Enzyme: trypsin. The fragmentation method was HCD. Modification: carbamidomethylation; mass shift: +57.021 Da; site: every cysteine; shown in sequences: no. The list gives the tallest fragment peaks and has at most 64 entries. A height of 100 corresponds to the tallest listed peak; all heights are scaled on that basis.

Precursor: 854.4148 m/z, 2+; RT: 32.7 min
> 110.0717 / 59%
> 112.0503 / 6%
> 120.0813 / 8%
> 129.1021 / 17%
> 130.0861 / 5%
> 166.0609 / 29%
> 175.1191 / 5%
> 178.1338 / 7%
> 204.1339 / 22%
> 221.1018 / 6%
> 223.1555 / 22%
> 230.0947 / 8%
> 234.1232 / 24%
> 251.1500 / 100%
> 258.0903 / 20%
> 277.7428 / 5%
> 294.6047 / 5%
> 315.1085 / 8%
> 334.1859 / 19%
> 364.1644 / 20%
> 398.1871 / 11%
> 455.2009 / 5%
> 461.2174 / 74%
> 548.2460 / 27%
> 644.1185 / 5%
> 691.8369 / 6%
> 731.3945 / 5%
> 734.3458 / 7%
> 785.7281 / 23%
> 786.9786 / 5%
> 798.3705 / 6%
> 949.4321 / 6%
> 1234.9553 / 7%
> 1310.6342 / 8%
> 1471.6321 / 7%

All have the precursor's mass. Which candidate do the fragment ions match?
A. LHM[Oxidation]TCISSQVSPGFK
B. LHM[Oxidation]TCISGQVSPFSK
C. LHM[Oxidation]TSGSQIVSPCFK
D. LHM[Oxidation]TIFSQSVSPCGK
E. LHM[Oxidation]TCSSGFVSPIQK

Selected: D, LHM[Oxidation]TIFSQSVSPCGK. Matched fragment ions of the b and y series: 3 for A, 3 for B, 3 for C, 9 for D and 3 for E.

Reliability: very strong
Peaks accounted for: [(110.0717, "Imm-H"), (120.0813, "Imm-F"), (129.1021, "y1-H2O"), (130.0861, "y1-NH3"), (204.1339, "y2"), (223.1555, "a2"), (230.0947, "internal PC-CO"), (251.1500, "b2"), (258.0903, "internal PC"), (334.1859, "b3-CH4SO"), (364.1644, "y3"), (398.1871, "b3"), (461.2174, "y4"), (548.2460, "y5"), (734.3458, "y7"), (949.4321, "y9"), (1310.6342, "y12")]